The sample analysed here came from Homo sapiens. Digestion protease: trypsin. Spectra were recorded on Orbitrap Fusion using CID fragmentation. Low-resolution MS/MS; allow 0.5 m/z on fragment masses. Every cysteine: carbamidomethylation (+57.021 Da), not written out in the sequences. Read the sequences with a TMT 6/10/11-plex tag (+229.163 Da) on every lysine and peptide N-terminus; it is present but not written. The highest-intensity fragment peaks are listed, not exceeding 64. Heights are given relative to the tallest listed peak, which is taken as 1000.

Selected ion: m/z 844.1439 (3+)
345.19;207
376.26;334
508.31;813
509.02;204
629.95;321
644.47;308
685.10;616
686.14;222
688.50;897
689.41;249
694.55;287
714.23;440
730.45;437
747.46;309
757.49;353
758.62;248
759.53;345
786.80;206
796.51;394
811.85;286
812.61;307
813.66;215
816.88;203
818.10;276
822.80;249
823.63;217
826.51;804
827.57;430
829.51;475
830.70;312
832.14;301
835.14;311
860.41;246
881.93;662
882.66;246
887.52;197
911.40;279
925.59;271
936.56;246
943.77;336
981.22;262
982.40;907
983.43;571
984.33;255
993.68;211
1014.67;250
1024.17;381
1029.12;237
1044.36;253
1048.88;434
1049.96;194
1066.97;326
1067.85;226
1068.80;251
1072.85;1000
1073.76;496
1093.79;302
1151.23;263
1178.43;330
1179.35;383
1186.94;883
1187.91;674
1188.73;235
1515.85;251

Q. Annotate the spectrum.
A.
| m/z | ion |
|---|---|
| 694.55 | y9++ |
| 887.52 | y13++ |
| 993.68 | y15++ +VL |
| 1044.36 | y16++ +T |
| 1093.79 | y17++ +V |
| 345.19 | b1 +D |
| 644.47 | b4 +VTV |
| 757.49 | b5 +L |
| 1014.67 | b8 +SVA |
| 1515.85 | b12 |
| 826.51 | b6-H2O |
| 925.59 | b7-H2O |
| 629.95 | y14+++ or y8++ |
| 943.77 | b7 or y14++ |
| 827.57 | b6-H2O isotope |

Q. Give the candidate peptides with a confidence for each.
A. DVTVLSVAEEQDLLKQER (99%)

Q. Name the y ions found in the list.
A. y9, y13, y15, y16 and y17.

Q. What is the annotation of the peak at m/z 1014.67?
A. The ion b8 gives the peak at m/z 1014.67; it corresponds to the first 8 residues (DVTVLSVA), charge 1+.

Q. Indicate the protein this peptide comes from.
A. Zinc finger protein 638 (ZNF638, Q14966), residues 1662 to 1679.